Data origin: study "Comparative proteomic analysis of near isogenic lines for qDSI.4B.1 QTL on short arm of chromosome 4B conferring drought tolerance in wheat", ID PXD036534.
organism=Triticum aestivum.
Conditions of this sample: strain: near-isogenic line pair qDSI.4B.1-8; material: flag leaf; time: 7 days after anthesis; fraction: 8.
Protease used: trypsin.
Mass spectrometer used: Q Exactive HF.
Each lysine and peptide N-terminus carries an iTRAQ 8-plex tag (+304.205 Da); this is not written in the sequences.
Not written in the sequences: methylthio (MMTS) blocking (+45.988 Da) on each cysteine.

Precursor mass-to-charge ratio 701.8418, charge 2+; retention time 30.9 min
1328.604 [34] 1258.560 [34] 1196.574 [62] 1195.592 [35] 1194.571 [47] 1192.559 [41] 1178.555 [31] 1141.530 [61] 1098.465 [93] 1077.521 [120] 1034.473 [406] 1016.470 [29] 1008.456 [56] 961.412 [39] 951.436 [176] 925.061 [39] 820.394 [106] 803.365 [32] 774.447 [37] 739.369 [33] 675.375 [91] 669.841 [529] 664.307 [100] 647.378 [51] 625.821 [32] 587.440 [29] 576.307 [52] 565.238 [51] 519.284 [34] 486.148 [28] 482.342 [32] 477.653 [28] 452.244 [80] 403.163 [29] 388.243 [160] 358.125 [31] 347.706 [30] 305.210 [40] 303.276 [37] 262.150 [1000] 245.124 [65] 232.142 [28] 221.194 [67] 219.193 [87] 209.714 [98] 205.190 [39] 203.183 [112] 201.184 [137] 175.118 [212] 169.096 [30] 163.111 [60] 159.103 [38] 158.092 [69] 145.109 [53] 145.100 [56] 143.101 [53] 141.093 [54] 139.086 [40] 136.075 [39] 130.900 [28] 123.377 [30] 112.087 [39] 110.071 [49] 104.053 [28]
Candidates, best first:
* M[Oxidation]MGVVGMDSR - 99%
Mods: oxidation on M1
Formula: C49[13C]7H99N16[15N]O18S3
Calculated mass: 1401.6721 Da
Explained intensity: 52%
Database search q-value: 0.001
Neutral mass: 1401.669 Da
Stretches of unproven order: G3-V4, G6-D8
Fragment annotation: 175.118 is y1 +R | 262.150 is y2 +S | 565.238 is y5 +GMD | 664.307 is y6 +V | 820.394 is y8 +GV | 951.436 is y9 +M | 452.244 is b1 +M[Oxidation] | 739.369 is b4 +MGV | 1141.530 is b8 | 158.092 is y1-NH3 | 245.124 is y2-NH3 | 803.365 is y8-NH3 | 576.307 is b3-CH4SO | 675.375 is b4-CH4SO | 774.447 is b5-CH4SO | 669.841 is precursor-CH4SO++ | 403.163 is int(VGMD) | 104.053 is immonium M | 112.087 is immonium R-NH3 | 305.210 is whole tag